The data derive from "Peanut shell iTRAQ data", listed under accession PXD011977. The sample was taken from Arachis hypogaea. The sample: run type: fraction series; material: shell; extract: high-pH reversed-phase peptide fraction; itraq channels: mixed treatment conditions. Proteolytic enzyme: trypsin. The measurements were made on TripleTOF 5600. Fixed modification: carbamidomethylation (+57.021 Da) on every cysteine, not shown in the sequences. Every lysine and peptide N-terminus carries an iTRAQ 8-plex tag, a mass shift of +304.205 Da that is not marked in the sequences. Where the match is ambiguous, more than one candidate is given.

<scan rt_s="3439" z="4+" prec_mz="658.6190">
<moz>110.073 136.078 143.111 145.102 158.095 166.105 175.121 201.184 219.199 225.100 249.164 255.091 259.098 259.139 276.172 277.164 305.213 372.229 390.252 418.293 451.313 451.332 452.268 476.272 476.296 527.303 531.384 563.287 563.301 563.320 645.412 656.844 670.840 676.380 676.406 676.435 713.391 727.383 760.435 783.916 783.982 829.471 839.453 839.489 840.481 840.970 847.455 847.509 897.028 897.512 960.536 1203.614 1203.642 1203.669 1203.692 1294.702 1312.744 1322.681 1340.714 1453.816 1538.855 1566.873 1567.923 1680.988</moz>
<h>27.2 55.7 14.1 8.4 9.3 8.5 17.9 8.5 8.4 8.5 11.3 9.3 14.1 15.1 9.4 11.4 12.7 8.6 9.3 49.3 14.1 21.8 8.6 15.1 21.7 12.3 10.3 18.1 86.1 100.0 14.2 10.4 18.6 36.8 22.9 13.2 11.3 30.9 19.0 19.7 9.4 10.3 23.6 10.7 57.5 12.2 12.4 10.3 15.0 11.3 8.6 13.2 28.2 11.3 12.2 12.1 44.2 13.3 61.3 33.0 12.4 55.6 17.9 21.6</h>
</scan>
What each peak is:
175.121  y1 +R
276.172  y2 +T
563.320  y5 +SSI
676.406  y6 +L
839.453  y7 +Y
418.293  b1 +L
531.384  b2 +I
645.412  b3 +N
1203.642  b8
1340.714  b9 +H
1453.816  b10 +L
1566.873  b11 +L
840.481  b12^2 +L
897.028  b13^2 +L
158.095  y1-NH3
259.139  y2-NH3
372.229  y3-NH3
829.471  b5-H2O
1322.681  b9-H2O
110.073  Imm-H
136.078  Imm-Y
305.213  intact tag
ID: LINDSLQDHLLLLYLSSITR
Confidence: 0.99
Chemical formula: C112[13C]7H199N30[15N]O35
Precursor error: -18.3 ppm
Bonds covered: 13 of 19
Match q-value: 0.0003
Taxon: Arachis hypogaea
Observed mass: 2630.447 Da
Stretches of unproven order: D4-D8, S16-I18